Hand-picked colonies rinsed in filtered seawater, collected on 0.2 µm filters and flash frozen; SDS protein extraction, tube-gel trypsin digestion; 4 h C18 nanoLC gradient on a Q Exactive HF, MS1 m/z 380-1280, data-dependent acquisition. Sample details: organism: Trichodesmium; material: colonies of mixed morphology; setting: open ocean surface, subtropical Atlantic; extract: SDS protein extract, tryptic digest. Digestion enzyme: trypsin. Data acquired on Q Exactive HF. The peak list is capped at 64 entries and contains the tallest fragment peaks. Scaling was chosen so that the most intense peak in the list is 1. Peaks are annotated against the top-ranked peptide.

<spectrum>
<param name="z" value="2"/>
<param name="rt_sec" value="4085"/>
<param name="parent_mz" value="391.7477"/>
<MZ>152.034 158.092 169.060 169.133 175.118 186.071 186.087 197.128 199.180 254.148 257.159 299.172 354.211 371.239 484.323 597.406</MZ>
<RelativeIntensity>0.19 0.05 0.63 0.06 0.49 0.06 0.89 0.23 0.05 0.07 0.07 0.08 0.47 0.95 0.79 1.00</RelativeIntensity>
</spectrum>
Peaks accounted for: y5 = 597.406, y3 = 371.239, b2 = 186.087, y4 = 484.323, b2-NH3 = 169.060, y1 = 175.118, y3-NH3 = 354.211, PV internal = 197.128, b3 = 299.172, y2-NH3 = 257.159, PV-CO internal = 169.133, a2 = 158.092
Peptide: GQILPVR, 90%; or ANILPVR, 5%
Modified residues: none
Molecular formula: C35H63N11O9
Share of listed intensity explained: 94%
Cleavages seen: 4 of 6
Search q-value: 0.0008
Precursor neutral mass: 781.481 Da